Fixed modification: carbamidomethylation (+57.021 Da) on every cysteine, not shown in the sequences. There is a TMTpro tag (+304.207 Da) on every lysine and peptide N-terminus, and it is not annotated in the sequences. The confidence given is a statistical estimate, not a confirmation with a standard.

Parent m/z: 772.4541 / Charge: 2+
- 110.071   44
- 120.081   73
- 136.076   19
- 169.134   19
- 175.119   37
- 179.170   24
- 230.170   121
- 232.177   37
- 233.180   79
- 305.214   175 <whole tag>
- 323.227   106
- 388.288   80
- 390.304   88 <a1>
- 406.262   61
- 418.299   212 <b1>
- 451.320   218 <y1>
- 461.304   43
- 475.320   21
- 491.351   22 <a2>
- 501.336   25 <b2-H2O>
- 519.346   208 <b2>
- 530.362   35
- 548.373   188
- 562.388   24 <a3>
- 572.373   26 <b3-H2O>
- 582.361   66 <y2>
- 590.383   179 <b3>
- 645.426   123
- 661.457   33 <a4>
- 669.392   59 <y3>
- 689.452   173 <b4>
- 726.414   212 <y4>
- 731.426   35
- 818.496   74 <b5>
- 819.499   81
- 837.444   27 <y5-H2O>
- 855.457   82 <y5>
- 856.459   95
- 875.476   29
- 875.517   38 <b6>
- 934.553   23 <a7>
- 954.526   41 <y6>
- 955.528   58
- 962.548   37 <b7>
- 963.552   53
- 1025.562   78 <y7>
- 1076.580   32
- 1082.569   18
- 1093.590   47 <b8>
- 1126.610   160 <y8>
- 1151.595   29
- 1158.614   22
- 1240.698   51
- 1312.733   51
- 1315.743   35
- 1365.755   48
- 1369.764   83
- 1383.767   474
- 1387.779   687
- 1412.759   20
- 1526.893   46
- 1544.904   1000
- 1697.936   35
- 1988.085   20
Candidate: LTAVEGSMK
Match probability: 99%
Runners-up: -
PTMs: only the fixed ones | Calculated monoisotopic mass: 1542.8937 Da | Precursor mass error: -0.0 ppm | Matched intensity: 36% | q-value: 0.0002 | Taxon: Rattus norvegicus | Precursor neutral mass: 1542.894 Da

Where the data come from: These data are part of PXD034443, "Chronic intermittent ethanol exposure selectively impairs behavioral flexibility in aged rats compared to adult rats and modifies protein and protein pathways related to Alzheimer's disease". The origin of the sample is Rattus norvegicus. Experimental condition: material: hippocampus; time: aged (70 weeks old at start); tmt mix: ethanol gavage and water gavage rats; fraction: 8. Enzymatic digestion was performed using trypsin. Measurements were performed with Q Exactive HF as the instrument.